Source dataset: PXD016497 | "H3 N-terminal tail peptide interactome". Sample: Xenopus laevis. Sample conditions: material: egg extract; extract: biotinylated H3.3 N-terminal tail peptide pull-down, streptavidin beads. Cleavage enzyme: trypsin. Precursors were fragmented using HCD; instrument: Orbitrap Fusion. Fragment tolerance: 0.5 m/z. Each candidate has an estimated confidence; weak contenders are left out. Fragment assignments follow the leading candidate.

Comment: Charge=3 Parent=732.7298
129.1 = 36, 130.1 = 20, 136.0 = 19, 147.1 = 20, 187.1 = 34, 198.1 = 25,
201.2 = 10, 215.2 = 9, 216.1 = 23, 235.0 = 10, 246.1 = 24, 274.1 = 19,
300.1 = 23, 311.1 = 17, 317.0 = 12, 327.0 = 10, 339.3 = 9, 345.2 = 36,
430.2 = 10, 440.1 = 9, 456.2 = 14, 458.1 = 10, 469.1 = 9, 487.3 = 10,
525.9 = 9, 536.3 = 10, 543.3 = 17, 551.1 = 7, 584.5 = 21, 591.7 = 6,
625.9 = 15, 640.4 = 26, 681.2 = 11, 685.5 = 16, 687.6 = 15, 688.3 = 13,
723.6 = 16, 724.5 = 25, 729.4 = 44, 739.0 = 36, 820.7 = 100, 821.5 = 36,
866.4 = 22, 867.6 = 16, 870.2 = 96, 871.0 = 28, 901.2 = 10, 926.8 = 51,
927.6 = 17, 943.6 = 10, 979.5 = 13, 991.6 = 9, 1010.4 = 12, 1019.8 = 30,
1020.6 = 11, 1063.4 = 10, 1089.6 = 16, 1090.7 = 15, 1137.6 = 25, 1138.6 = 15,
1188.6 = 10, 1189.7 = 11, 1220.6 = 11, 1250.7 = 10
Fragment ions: 147.1 [y1], 246.1 [y2], 487.3 [y4], 584.5 [y5], 685.5 [y6], 1089.6 [y9], 687.6 [y12^2], 739.0 [y13^2], 820.7 [y14^2], 870.2 [y15^2], 926.8 [y16^2], 1019.8 [y18^2], 1063.4 [y19^2], 216.1 [b3], 345.2 [b4], 458.1 [b5], 129.1 [y1-H2O], 198.1 [b3-H2O], 430.2 [a5], 136.0 [immonium Y]
Likeliest peptide: ASGEIVYCGQVFEKTPLKVK
Assignment confidence: 99%
Runners-up: none
PTMs: none
Formula: C100H162N24O29S
Theoretical neutral mass: 2195.1660 Da
Error: +0.7 ppm
Matched intensity: 47%
Observed mass: 2195.168 Da